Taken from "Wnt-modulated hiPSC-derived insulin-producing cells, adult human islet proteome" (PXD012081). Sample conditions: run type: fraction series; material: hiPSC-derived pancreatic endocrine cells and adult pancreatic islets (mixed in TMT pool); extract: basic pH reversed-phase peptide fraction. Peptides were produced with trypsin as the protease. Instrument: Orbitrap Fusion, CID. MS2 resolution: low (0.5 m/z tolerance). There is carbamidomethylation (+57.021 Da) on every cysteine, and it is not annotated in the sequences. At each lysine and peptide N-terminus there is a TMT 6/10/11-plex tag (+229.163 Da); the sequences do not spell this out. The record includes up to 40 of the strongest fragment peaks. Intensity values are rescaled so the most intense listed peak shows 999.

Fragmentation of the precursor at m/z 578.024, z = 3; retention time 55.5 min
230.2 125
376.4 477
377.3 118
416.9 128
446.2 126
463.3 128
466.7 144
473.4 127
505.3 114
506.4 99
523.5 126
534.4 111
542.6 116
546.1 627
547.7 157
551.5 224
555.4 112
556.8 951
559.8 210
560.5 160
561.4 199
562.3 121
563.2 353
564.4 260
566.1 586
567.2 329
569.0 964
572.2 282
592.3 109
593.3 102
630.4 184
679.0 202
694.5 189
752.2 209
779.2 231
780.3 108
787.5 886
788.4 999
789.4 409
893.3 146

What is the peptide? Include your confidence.
1. DENVNVVKK 0.99

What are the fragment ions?
  376.4 y1
  377.3 y1 iso1
  416.9 y3²⁺
  446.2 a2
  466.7 y4²⁺
  523.5 y5²⁺
  572.2 precursor-H2O³⁺
  630.4 y7²⁺
  679.0 b8²⁺
  694.5 y8²⁺